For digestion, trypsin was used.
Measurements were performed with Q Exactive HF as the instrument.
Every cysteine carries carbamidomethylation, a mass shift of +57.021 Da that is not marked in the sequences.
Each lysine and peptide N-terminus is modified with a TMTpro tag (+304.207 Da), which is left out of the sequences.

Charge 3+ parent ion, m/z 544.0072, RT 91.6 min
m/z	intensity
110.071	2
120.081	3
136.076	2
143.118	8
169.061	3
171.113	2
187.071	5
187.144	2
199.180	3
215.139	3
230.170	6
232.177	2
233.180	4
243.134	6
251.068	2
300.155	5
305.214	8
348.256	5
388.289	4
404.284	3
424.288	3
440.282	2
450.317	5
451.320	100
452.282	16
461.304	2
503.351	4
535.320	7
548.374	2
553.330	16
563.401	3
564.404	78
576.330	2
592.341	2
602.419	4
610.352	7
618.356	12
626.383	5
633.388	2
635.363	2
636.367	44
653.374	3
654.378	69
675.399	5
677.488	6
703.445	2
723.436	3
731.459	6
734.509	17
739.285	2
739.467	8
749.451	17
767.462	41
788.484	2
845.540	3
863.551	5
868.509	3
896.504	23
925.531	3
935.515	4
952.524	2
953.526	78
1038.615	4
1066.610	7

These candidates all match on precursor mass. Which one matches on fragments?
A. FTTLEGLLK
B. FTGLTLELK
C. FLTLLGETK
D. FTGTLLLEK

A. For the b and y ions, the match counts are 12 for A, 7 for B, 2 for C and 4 for D.

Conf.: 0.99
Fragment assignments: imm. F (120.081), GL-CO internal (143.118), EG-H2O internal (169.061), GL internal (171.113), EG internal (187.071), TL-CO internal (187.144), TL internal (215.139), LE internal (243.134), LEG internal (300.155), tag ion (305.214), a1 (424.288), y1 (451.320), b1 (452.282), b2-H2O (535.320), b2 (553.330), y2 (564.404), a3 (626.383), b3-H2O (636.367), b3 (654.378), y3 (677.488), y4 (734.509), a4 (739.467), b4-H2O (749.451), b4 (767.462), y5-H2O (845.540), y5 (863.551), a5 (868.509), b5 (896.504), a6 (925.531), b6-H2O (935.515), b6 (953.526), a7 (1038.615), b7 (1066.610)